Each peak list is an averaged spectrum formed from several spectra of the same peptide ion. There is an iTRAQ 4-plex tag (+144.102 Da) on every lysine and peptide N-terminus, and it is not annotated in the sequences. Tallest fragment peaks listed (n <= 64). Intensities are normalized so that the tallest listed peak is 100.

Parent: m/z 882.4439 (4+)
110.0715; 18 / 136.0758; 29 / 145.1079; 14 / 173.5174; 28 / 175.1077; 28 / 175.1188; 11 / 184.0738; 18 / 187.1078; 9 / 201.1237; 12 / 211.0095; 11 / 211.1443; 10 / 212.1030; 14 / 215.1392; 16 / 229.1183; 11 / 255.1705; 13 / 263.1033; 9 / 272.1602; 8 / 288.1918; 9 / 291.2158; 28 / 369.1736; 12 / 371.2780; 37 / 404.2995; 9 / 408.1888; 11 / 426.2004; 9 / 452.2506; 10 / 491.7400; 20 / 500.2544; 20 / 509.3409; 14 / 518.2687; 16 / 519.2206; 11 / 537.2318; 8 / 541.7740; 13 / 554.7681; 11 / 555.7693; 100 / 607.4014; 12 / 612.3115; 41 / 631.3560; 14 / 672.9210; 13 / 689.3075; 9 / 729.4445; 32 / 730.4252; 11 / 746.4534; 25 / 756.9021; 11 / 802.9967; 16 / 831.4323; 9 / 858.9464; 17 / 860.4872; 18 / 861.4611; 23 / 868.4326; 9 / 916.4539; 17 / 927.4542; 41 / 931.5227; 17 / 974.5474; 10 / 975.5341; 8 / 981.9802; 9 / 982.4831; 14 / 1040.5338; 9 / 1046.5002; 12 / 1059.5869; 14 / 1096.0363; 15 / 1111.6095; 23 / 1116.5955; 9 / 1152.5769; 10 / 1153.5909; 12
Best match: EHDQTLNQLLVEMDGFSNTVHIMVIGATNR [0.99]
PTMs: only the fixed ones
Molecular formula: C148[13C]3H244N43[15N]O49S2
Bonds covered: 17 of 29
Peak assignments: 555.7693 b8^2, 612.3115 b9^2, 861.4611 y8, 1111.6095 y10, 491.7400 b7^2, 500.2544 y5-H2O, 110.0715 imm H, 916.4539 y17^2, 858.9464 y16^2, 215.1392 internal-TL, 518.2687 y5, 1096.0363 y20^2, 631.3560 y6, 982.4831 y18^2 M+1, 145.1079 cleaved tag, 1046.5002 y19^2, 201.1237 internal-TV, 369.1736 b5-H2O^2, 229.1183 internal-VE, 756.9021 y14^2, 175.1188 y1, 730.4252 y7, 974.5474 y9, 1152.5769 y21^2, 868.4326 b6, 981.9802 y18^2, 426.2004 b6-NH3^2

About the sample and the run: Taxon: Plasmodium falciparum. Peptide fragmentation: HCD.